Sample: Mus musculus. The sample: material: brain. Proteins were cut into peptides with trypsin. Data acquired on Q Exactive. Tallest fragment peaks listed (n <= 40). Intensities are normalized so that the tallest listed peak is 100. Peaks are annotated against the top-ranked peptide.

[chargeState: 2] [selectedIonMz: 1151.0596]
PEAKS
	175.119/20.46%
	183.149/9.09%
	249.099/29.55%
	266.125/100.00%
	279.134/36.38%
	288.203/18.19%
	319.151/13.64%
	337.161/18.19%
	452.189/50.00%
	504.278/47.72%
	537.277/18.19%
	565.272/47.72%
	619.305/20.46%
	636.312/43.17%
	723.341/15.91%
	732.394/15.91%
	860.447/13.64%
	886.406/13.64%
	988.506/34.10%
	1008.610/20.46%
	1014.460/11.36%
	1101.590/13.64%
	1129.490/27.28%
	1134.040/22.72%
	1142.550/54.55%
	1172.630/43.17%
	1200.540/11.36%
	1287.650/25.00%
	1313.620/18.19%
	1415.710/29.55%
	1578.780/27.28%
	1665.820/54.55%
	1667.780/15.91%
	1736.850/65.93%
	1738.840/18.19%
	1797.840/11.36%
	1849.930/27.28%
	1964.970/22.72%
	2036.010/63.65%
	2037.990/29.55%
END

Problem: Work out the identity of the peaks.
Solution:
175.119,y(1) +R
288.203,y(2) +L
504.278,y(4) +SE
619.305,y(5) +D
732.394,y(6) +L
860.447,y(7) +Q
988.506,y(8) +Q
1101.590,y(9) +I
1172.630,y(10) +A
1287.650,y(11) +D
1415.710,y(12) +Q
1578.780,y(13) +Y
1665.820,y(14) +S
1736.850,y(15) +A
1849.930,y(16) +I
1964.970,y(17) +D
2036.010,y(18) +A
266.125,b(2) +HQ
337.161,b(3) +A
452.189,b(4) +D
565.272,b(5) +I
636.312,b(6) +A
723.341,b(7) +S
886.406,b(8) +Y
1014.460,b(9) +Q
1129.490,b(10) +D
1200.540,b(11) +A
1313.620,b(12) +I
1797.840,b(16)
249.099,b(2)-17
319.151,b(3)-18
537.277,a(5)
1142.550,parent-17^2+

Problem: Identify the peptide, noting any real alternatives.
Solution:
  HQADIASYQDAIQQLDSELR (99%)

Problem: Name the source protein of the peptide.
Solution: Neurofilament heavy polypeptide (Nefh, P19246), residues 351 to 370.

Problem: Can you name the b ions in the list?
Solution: b2, b3, b4, b5, b6, b7, b8, b9, b10, b11, b12 and b16.